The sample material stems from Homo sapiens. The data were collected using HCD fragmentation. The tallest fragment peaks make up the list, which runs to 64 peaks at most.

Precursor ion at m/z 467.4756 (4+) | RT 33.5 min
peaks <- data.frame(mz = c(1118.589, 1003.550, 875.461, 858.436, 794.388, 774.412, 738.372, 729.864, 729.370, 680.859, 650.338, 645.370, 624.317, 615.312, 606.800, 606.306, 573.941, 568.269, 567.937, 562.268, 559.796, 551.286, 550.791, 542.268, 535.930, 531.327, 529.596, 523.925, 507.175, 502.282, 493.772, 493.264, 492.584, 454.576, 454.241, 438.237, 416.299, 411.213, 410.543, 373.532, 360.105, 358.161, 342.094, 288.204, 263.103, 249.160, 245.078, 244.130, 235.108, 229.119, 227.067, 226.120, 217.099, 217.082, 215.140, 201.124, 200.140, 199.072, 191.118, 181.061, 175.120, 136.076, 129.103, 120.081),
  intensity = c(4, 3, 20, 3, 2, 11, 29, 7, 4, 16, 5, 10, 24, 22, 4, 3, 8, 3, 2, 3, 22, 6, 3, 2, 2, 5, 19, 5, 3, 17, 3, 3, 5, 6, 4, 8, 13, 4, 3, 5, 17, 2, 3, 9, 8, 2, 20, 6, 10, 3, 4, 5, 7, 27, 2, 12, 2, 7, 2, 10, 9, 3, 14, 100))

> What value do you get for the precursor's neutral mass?
Multiplying (m/z − 1.00728) by 4 gives a neutral mass of 1865.873 Da.

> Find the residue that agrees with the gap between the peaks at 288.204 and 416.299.
For a gap of 128.095, the match is lysine (K), with residue mass 128.095.

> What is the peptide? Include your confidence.
FDEDLEDKTENDKIR
Estimated probability: 0.99

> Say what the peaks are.
- Imm-F, 120.081
- y12++, 738.372
- int DE-CO, 217.082
- y10++, 624.317
- y10-H2O++, 615.312
- y9++, 559.796
- int DE, 245.078
- y7+, 875.461
- y8++, 502.282
- int DED, 360.105
- y11++, 680.859
- y3+, 416.299
- int DL-CO, 201.124
- y6+, 774.412
- a2+, 235.108
- y5+, 645.370
- y1+, 175.120
- y2+, 288.204
- y14+++, 573.941
- y7++, 438.237
- b2+, 263.103
- y12-NH3++, 729.864
- y11+++ 13C, 454.576
- int DK, 244.130
- y9-NH3++, 551.286
- y12+++, 492.584
- y4+, 531.327
- y9+++, 373.532
- y11+++, 454.241
- y12-H2O++, 729.370
- y9+, 1118.589
- int DE-H2O, 227.067
- int DL, 229.119
- int DED-H2O, 342.094
- y9-H2O++, 550.791
- y7-NH3+, 858.436
- y8+, 1003.550
- b4+, 507.175
- y8-NH3++, 493.772
- y13-NH3++, 794.388
- y3-NH3++, 200.140
- int EDL, 358.161

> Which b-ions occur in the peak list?
b2 and b4.